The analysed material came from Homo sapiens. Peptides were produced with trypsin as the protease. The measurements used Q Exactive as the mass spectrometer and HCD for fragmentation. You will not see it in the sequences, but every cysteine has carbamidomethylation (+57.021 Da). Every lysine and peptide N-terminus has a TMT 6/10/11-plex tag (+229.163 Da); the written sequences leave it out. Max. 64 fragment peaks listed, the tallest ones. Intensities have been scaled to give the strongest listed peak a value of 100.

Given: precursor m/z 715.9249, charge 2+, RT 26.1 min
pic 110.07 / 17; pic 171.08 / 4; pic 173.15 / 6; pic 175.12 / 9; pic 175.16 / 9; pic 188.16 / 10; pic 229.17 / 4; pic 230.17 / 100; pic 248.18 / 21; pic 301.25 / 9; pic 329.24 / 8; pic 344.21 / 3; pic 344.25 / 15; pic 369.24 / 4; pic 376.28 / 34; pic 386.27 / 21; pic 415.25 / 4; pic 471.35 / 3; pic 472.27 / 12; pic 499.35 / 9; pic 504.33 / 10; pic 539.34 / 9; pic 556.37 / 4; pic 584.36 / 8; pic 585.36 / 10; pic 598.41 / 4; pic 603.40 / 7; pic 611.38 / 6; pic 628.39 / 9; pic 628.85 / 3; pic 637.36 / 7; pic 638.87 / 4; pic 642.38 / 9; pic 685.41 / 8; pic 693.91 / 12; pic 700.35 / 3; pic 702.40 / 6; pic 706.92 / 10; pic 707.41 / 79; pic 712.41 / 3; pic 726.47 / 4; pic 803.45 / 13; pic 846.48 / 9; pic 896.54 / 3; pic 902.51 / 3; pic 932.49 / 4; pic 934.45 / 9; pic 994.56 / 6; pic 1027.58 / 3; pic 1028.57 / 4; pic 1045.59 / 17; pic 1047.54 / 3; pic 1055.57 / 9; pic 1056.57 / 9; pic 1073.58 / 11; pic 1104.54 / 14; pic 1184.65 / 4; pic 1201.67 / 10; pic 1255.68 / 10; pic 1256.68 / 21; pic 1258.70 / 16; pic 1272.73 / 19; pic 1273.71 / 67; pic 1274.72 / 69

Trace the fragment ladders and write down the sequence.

Precursor record: m/z 715.9249 | charge 2+ | neutral mass 1429.835 Da.

Stepping through the y ions from the C-terminus, beginning from water plus a proton (19.018):
y1 376.28: +357.26 = K(+229.16)
y2 539.34: +163.06 = Y
y3 702.40: +163.06 = Y
y4 803.45: +101.05 = T
y5 932.49: +129.04 = E
y6 1045.59: +113.10 = L/I
MH+ minus the last y ion: 385.25 = R with the terminal +229.16

We read the b series from the N-terminus, starting from a proton (1.007):
b1 386.27: +385.26 = R with the terminal +229.16
b2 499.35: +113.08 = L/I
b3 628.39: +129.04 = E
b 1055.57: +427.18 = a stretch of undetermined residues
Last b ion to MH+ minus water: 357.26 = K(+229.16)

The peptide in the match is RLETYYK, at 1429.833 Da by calculation. The masses do not tell L from I, so that choice is not read from the ladders.

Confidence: very high, 99%
Peak identities: 376.28 = y1, 539.34 = y2, 702.40 = y3, 803.45 = y4, 932.49 = y5, 1045.59 = y6, 386.27 = b1, 499.35 = b2, 628.39 = b3, 1055.57 = b6, 1027.58 = y6-H2O, 611.38 = b3-NH3, 712.41 = b4-NH3, 706.92 = precursor-H2O^2+, 707.41 = precursor-NH3^2+, 230.17 = cleaved tag, 1028.57 = y6-H2O M+1, 1056.57 = b6 M+1